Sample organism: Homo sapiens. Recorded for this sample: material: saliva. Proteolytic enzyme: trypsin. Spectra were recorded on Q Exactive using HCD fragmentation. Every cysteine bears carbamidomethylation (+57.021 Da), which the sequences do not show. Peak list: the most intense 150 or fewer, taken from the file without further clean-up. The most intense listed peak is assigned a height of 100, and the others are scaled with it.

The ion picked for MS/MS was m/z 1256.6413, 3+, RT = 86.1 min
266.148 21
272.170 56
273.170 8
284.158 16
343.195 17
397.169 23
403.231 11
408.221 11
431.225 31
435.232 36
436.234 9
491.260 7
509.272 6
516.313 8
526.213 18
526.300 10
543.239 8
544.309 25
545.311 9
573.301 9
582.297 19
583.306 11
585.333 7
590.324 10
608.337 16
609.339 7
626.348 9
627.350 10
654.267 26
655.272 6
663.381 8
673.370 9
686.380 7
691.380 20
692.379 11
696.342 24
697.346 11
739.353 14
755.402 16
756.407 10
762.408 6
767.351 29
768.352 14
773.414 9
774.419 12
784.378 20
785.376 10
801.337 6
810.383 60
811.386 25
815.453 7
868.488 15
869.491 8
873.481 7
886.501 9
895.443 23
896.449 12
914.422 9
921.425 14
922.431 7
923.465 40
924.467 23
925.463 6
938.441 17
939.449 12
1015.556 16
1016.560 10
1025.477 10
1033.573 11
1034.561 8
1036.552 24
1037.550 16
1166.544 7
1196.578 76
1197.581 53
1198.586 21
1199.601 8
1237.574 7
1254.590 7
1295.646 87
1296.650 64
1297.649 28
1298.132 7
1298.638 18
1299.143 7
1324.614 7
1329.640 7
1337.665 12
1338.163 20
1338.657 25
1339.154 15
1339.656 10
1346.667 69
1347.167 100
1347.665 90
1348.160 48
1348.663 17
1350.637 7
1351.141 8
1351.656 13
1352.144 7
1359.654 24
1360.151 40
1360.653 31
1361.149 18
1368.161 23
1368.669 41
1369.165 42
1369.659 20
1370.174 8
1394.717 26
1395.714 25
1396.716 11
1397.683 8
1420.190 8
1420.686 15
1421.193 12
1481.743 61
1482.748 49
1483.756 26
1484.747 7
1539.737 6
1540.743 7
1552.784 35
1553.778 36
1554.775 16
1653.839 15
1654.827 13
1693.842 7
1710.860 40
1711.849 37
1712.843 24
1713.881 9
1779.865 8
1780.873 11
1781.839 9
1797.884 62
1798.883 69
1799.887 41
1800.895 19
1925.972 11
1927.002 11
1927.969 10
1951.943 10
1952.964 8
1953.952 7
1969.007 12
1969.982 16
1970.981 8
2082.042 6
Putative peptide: not identified
Neutral mass: 3766.902 Da